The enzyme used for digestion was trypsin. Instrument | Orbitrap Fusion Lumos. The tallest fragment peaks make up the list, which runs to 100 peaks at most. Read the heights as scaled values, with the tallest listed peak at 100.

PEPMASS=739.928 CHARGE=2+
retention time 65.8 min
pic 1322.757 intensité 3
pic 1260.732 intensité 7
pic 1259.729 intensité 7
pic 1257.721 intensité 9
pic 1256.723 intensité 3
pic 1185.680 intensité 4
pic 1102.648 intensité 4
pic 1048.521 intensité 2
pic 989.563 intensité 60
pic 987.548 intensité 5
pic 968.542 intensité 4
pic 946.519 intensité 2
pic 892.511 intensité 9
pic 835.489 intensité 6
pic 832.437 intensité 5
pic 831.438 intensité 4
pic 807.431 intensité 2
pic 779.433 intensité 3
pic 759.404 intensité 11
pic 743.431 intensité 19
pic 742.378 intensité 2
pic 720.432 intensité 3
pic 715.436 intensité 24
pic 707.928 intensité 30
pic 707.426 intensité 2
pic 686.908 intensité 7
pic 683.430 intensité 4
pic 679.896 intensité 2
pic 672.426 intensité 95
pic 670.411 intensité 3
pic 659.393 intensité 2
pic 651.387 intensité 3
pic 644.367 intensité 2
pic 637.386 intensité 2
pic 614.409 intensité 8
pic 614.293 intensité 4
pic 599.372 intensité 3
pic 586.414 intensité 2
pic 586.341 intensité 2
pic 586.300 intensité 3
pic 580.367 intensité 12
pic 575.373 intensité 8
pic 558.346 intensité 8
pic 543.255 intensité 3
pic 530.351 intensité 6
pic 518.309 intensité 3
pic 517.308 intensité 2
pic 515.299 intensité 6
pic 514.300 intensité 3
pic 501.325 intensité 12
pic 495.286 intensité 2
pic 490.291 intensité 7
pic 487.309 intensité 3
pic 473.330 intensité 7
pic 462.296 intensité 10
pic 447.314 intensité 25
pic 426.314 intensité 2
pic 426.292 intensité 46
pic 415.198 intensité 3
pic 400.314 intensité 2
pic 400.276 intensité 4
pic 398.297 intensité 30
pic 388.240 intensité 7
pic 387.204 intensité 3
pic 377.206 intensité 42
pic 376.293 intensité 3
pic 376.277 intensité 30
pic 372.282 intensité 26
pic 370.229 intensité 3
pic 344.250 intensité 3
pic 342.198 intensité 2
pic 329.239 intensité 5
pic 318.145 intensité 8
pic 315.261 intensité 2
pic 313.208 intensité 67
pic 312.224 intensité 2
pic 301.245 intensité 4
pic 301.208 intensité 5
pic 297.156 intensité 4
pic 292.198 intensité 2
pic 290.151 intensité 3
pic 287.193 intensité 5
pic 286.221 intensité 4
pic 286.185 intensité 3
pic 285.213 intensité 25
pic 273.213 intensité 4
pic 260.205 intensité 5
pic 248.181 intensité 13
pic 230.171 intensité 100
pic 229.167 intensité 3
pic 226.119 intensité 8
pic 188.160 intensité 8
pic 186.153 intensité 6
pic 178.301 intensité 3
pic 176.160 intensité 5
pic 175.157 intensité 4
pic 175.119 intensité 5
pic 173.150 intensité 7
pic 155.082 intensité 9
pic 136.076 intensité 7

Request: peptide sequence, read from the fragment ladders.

Precursor (2+) at m/z 739.928: neutral mass 1477.841 Da.

y series, C-terminal end first, starting from the mass of water plus a proton (19.018):
y1 376.277: +357.259 = K(+229.16)
y2 447.314: +71.037 = A
y3 575.373: +128.059 = Q
y4 672.426: +97.053 = P
y5 835.489: +163.063 = Y
y6 892.511: +57.022 = G
y7 989.563: +97.052 = P
y8 1102.648: +113.085 = L/I
Remaining mass between the last y ion and MH+: 376.20 = M(+15.99) with the terminal +229.16

Take a proton (1.007) as the start and read the b series from the N-terminus:
b1 377.206: +376.199 = M(+15.99) with the terminal +229.16
b2 490.291: +113.085 = L/I
b4 644.367: +154.076 = a gap that could be G + P
b5 807.431: +163.064 = Y

This spectrum was matched to [+229.1629]-M[+15.9949]IPGYPQAK[+229.1629], which has a computed mass of 1477.837 Da. The masses do not tell L from I, so that choice is not read from the ladders.

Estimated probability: 99%
Explained peaks: 376.277: y1, 447.314: y2, 575.373: y3, 672.426: y4, 835.489: y5, 892.511: y6, 989.563: y7, 495.286: y7++, 1102.648: y8, 377.206: b1, 490.291: b2, 644.367: b4, 807.431: b5, 558.346: y3-NH3, 426.292: b2-CH4SO, 580.367: b4-CH4SO, 743.431: b5-CH4SO, 968.542: b7-CH4SO, 462.296: a2, 779.433: a5, 707.928: p-CH4SO++, 297.156: int PQA, 318.145: int PGY, 415.198: int PGYP, 543.255: int PGYPQ, 614.293: int PGYPQA, 136.076: imm Y, 230.171: whole tag